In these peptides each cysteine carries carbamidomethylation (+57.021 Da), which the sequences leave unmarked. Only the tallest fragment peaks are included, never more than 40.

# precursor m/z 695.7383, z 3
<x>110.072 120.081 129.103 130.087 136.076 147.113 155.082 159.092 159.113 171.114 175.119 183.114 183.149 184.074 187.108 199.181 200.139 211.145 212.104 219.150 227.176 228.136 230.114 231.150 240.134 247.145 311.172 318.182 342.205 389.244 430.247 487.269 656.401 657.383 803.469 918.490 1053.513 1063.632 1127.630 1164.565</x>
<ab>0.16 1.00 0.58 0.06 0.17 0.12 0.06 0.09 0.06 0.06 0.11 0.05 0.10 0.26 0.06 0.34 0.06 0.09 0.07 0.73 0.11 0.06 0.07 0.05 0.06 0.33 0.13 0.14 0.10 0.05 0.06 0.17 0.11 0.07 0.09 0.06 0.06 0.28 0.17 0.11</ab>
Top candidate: FVAASVVGVKPLLM(ox)GIGPWK
Probability correct: 90%
Mods: oxidation on M14 | Chemical formula: C100H161N23O23S | Error: +3.6 ppm | Share of listed intensity explained: 75% | Bonds covered: 7 of 19 | Taxon: Neurospora crassa | Observed mass: 2084.193 Da
What each peak is:
y1	147.113
y3	430.247
y4	487.269
y6	657.383
y10	1127.630
b2	247.145
b3	318.182
y1-H2O	129.103
y1-NH3	130.087
y10-CH4SO	1063.632
a2	219.150
internal GP	155.082
internal SV-CO	159.113
internal VA	171.114
internal PL-CO	183.149
internal SV	187.108
internal LL-CO	199.181
internal PL	211.145
internal AAS-H2O	212.104
internal LL	227.176
internal GIG	228.136
internal AAS	230.114
F immonium	120.081
W immonium	159.092

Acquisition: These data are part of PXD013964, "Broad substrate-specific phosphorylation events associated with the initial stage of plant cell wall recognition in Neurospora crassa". Taxon: Neurospora crassa. Conditions of this sample: strain: FGSC 2489; genotype: wild type; medium: Vogel's salts, pre-grown on 2% sucrose; treatment: D-xylose; dose: 2 mM; time: 2 minute. Digested with trypsin. Acquired on Q Exactive.